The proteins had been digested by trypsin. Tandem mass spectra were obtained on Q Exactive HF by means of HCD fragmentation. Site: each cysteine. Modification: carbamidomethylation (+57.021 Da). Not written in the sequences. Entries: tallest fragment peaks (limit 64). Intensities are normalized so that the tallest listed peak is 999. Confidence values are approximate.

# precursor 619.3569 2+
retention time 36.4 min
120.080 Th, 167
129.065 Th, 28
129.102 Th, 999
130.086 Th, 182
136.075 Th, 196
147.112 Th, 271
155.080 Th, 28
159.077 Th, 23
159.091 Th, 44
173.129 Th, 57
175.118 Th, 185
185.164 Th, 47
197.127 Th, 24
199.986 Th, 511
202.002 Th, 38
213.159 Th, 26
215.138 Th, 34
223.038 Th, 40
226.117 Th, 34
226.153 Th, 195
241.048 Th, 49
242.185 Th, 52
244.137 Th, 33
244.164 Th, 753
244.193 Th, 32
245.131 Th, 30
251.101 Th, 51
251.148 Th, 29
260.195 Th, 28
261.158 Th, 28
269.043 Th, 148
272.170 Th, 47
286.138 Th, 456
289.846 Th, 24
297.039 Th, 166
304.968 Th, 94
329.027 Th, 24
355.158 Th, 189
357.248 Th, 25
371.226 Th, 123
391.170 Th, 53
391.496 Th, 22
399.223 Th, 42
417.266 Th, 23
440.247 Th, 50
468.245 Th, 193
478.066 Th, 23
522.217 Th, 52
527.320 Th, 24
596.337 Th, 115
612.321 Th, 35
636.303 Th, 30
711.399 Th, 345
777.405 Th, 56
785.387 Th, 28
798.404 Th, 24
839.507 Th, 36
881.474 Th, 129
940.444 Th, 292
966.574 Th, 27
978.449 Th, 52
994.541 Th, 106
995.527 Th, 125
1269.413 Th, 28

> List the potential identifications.
IGDLKPAGEIPK (99%)

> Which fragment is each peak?
129.102 [y(1)-H2O]; 130.086 [y(1)-NH3]; 147.112 [y(1)]; 226.117 [int PAG]; 226.153 [y(2)-H2O]; 244.164 [y(2)]; 286.138 [b(3)]; 355.158 [int PAGE]; 357.248 [y(3)]; 371.226 [a(4)]; 399.223 [b(4)]; 468.245 [int PAGEI]; 527.320 [b(5)]; 596.337 [y(6)-H2O]; 711.399 [y(7)]; 839.507 [y(8)]; 881.474 [b(9)]; 994.541 [b(10)]

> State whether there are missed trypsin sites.
No, none.

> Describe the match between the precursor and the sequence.
By calculation the m/z is 619.3612, which means an error of -6.9 ppm.

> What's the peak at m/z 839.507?
m/z 839.507 represents y(8), namely the last 8 residues (KPAGEIPK), charge 1+.